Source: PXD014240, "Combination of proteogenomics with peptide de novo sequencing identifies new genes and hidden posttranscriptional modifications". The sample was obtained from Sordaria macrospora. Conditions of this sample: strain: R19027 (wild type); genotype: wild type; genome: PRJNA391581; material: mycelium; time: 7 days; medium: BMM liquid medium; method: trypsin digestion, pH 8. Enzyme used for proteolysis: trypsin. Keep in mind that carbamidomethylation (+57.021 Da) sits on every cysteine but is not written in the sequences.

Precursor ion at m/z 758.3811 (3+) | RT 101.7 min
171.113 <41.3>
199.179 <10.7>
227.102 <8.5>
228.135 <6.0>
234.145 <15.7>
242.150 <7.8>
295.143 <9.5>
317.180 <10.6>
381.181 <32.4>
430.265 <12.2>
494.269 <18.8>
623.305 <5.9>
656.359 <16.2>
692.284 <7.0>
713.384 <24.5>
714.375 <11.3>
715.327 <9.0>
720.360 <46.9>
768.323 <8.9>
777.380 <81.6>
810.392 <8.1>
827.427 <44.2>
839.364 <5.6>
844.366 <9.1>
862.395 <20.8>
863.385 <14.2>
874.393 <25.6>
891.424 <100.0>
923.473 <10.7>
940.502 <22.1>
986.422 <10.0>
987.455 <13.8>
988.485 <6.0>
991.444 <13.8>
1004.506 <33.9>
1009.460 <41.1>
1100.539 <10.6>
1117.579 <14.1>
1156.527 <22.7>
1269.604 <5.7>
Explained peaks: y2 +SK (234.145), y3 +M(ox) (381.181), y4 +I (494.269), y5 +E (623.305), y6 +P (720.360), y7 +G (777.380), y8 +N (891.424), y9 +I (1004.506), y10 +L (1117.579), b2 +AV (171.113), b3 +A (242.150), b8 (715.327), b9 +F (862.395), b10 +F (1009.460), b11 +F (1156.527), b12 +L (1269.604), y3-CH4SO (317.180), y4-CH4SO (430.265), y6-CH4SO (656.359), y7-CH4SO (713.384), y8-CH4SO (827.427), y8-NH3 (874.393), b10-H2O (991.444), int PE (227.102), int IN (228.135), int FF (295.143)
What it could be:
#1 AVAN(deam)ETGAFFFLINGPEIM(ox)SK (highly likely, 90%)
Mods: deamidation on N4 and oxidation on M19 | Formula: C104H157N23O32S | Error: +5.7 ppm | Bond coverage: 14 of 20 | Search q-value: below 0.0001 | From protein: CDC48 protein (SMACR_00109, A0A8S8ZNS3) | Residues: 277-297 | Protein's organism: Sordaria macrospora